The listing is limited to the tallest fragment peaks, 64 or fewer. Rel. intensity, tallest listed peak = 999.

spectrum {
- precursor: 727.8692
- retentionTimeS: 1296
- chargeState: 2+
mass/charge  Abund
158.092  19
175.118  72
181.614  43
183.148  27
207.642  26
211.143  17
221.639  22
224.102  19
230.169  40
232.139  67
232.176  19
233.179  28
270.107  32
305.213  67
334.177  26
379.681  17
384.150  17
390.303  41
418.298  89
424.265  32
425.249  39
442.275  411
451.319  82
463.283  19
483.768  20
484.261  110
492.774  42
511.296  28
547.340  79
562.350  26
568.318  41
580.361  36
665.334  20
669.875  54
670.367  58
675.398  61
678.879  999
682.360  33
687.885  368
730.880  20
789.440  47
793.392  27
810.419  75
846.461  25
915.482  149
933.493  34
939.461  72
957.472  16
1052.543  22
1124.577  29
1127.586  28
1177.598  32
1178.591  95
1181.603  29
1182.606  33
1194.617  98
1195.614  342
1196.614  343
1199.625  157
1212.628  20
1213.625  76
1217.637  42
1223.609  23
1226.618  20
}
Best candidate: [TMTpro]-LEQNGS[Phospho]PLGR
ID confidence: 0.99
Modifications: a TMTpro tag on the N-terminus and phosphorylation on S6
Chemical formula: C52[13C]7H101N16[15N]2O22P
Theoretical neutral mass: 1453.7251 Da
Precursor mass error: -0.9 ppm
Intensity explained: 49%
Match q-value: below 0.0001
Source protein: DNA-binding protein SATB1 (SATB1, Q01826)
Location: 33-42
Protein's organism: Homo sapiens
Precursor neutral mass: 1453.724 Da
What each peak is:
158.092,y(1)-NH3
175.118,y(1)
183.148,internal PL-CO
211.143,internal PL
232.139,y(2)
305.213,whole tag
390.303,a(1)
418.298,b(1)
424.265,y(4)-H2O
425.249,y(4)-NH3
442.275,y(4)
511.296,y(5)-H3PO4
547.340,b(2)
568.318,y(6)-H3PO4
675.398,b(3)
678.879,precursor-H3PO4++
682.360,y(7)-H3PO4
789.440,b(4)
810.419,y(8)-H3PO4
846.461,b(5)
915.482,b(6)-H3PO4
939.461,y(9)-H3PO4

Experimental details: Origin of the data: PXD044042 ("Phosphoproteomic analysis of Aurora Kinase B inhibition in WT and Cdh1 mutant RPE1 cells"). Biological source: Homo sapiens. Urea lysis, reduction/alkylation, LysC/trypsin digestion, TMT16 labelling, pooling, Fe-NTA phosphopeptide enrichment, StageTip desalting; hrMS2 on Orbitrap Eclipse (flow-through fractionated by basic reverse phase for RTS-SPS-MS3). The sample: strain: RPE1; material: cells; tmt mix: wild type and Cdh1 mutant, barasertib and untreated. enzyme=trypsin. Note that the data were acquired on Orbitrap Eclipse with HCD fragmentation.